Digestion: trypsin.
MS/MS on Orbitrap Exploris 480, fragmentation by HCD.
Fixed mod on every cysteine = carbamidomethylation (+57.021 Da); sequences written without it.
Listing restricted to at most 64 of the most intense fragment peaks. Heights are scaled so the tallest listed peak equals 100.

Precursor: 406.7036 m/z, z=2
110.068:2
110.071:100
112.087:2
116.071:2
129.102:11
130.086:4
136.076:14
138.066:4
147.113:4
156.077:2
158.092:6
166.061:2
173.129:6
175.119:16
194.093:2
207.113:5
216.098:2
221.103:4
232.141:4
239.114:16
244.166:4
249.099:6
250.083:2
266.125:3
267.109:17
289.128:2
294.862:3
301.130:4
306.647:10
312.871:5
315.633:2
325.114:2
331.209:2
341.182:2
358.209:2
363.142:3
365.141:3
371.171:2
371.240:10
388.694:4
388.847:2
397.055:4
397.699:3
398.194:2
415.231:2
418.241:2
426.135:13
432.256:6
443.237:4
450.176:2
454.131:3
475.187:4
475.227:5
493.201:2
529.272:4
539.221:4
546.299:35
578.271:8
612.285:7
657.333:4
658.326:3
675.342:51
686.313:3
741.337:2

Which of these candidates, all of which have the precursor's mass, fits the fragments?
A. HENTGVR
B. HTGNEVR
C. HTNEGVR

Option A.

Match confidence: firm
Peak assignments: imm(H) at 110.071; y6 at 675.342; y5 at 546.299; b2 at 267.109; y1 at 175.119; a2 at 239.114; b2-H2O at 249.099; y1-NH3 at 158.092; y4 at 432.256; y6-H2O at 657.333; y5-NH3 at 529.272; b5 at 539.221; b3-H2O at 363.142; prec-H2O++ at 397.699; prec-NH3++ at 398.194; imm(R-NH3) at 112.087; y4-NH3 at 415.231; y3 at 331.209; internal NT at 216.098